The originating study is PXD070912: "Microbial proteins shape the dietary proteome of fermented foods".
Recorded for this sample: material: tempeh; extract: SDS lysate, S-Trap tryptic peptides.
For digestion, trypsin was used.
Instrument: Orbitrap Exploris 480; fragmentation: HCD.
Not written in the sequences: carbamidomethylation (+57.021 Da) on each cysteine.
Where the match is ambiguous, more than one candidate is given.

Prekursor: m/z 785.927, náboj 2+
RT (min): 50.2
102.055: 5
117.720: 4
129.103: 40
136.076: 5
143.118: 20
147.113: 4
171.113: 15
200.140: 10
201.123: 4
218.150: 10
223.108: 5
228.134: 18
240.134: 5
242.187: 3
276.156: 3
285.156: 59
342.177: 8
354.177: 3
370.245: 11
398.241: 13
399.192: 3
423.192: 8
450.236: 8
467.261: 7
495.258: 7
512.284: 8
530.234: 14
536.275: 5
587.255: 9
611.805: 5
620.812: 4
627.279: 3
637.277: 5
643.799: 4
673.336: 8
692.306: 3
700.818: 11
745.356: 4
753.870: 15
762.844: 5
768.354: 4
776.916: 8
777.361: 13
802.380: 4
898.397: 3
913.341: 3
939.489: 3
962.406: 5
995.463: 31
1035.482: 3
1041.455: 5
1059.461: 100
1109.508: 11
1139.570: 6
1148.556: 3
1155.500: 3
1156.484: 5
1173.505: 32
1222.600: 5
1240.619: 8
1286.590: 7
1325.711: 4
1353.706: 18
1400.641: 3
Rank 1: VEESRPGAIAETLKA
How sure: 75%
Measured neutral mass: 1569.839 Da
Peak labels:
m/z 102.055: immonium E
m/z 200.140: y2-H2O
m/z 201.123: a2
m/z 218.150: y2
m/z 611.805: b12-H2O(2+)
m/z 620.812: b12(2+)
m/z 776.916: p-H2O(2+)
m/z 939.489: b9
m/z 1139.570: b11
m/z 1222.600: b12-H2O
m/z 1240.619: b12
m/z 1325.711: y13-NH3
m/z 1353.706: b13